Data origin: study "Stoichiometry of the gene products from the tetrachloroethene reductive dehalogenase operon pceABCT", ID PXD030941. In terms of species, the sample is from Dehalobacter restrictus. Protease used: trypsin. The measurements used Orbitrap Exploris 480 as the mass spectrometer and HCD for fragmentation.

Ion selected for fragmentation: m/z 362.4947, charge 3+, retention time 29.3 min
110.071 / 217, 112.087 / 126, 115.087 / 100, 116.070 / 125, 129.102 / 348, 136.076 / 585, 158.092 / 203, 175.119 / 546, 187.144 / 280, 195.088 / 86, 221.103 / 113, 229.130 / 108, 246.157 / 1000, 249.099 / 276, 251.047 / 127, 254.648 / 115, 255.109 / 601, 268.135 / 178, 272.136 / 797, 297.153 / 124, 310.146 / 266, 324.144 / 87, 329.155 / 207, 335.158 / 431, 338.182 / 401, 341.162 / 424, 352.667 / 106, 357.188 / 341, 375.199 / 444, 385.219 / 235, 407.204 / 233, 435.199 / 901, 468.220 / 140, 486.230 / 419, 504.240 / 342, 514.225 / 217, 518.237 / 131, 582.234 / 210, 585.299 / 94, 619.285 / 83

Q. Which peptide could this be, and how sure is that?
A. DRYM(+15.99)EEAR
Chance of being right: 0.99

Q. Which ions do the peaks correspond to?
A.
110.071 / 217 n/a, 112.087 / 126 Imm-R-NH3, 115.087 / 100 n/a, 116.070 / 125 n/a, 129.102 / 348 n/a, 136.076 / 585 Imm-Y, 158.092 / 203 y1-NH3, 175.119 / 546 y1, 187.144 / 280 n/a, 195.088 / 86 n/a, 221.103 / 113 n/a, 229.130 / 108 y2-NH3, 246.157 / 1000 y2, 249.099 / 276 n/a, 251.047 / 127 n/a, 254.648 / 115 n/a, 255.109 / 601 b2-NH3, 268.135 / 178 n/a, 272.136 / 797 b2, 297.153 / 124 n/a, 310.146 / 266 n/a, 324.144 / 87 n/a, 329.155 / 207 n/a, 335.158 / 431 n/a, 338.182 / 401 n/a, 341.162 / 424 precursor-CH4SO+++, 352.667 / 106 n/a, 357.188 / 341 y3-H2O, 375.199 / 444 y3, 385.219 / 235 n/a, 407.204 / 233 a3, 435.199 / 901 b3, 468.220 / 140 n/a, 486.230 / 419 y4-H2O, 504.240 / 342 y4, 514.225 / 217 n/a, 518.237 / 131 b4-CH4SO, 582.234 / 210 b4, 585.299 / 94 n/a, 619.285 / 83 n/a